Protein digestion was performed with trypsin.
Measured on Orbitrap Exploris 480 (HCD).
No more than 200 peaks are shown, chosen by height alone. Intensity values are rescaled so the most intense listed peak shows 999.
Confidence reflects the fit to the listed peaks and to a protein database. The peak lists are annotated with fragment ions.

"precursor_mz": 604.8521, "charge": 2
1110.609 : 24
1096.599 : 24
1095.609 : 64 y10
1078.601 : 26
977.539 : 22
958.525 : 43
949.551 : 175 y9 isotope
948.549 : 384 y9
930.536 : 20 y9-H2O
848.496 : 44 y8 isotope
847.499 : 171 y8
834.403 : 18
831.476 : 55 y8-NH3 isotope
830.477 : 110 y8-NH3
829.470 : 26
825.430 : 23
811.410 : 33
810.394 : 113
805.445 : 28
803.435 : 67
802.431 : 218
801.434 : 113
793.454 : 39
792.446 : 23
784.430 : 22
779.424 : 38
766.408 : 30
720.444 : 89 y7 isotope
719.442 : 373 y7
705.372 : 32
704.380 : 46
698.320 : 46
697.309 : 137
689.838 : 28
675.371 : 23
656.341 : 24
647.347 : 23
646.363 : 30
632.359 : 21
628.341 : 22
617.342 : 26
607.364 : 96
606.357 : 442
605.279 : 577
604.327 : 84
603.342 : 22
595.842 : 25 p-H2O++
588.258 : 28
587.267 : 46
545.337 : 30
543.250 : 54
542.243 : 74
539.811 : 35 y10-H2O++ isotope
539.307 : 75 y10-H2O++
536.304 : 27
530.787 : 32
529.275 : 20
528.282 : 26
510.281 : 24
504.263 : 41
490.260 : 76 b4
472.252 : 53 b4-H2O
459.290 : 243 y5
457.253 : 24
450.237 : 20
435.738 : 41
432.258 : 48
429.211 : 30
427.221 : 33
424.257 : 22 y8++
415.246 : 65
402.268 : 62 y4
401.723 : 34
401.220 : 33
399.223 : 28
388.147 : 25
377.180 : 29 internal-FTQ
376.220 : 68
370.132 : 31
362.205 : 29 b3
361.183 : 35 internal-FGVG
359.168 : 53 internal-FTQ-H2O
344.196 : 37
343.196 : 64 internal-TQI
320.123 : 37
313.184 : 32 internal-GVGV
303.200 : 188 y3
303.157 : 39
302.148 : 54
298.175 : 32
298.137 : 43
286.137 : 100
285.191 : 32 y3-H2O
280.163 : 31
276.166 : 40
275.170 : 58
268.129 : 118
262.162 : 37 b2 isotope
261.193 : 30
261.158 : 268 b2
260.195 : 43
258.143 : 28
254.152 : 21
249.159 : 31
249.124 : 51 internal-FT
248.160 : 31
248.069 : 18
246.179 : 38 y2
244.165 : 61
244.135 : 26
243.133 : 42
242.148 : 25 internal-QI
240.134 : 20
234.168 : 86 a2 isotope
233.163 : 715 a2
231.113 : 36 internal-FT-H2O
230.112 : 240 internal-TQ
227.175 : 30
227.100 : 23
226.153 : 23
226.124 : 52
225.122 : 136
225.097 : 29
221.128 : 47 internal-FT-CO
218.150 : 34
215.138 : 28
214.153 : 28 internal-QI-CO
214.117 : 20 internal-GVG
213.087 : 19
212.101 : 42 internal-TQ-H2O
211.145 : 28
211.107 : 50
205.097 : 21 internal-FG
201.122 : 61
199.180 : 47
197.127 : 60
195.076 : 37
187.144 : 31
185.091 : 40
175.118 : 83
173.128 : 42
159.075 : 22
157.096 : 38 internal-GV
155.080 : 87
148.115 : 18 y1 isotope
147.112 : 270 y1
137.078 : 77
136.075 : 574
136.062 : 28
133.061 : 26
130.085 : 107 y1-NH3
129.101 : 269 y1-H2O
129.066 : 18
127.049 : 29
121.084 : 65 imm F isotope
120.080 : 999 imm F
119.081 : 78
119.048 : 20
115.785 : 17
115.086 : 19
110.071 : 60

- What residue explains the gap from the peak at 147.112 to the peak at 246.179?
  Taking the difference yields 99.067, in agreement with valine (V), residue mass 99.068.

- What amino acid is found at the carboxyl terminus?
  K, lysine.

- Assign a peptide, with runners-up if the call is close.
  LFTQIFGVGVK
P(correct): 99%

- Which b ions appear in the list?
  b2, b3 and b4.

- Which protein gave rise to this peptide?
  DNA-directed DNA/RNA polymerase mu (POLM, Q9NP87), residues 239 to 249.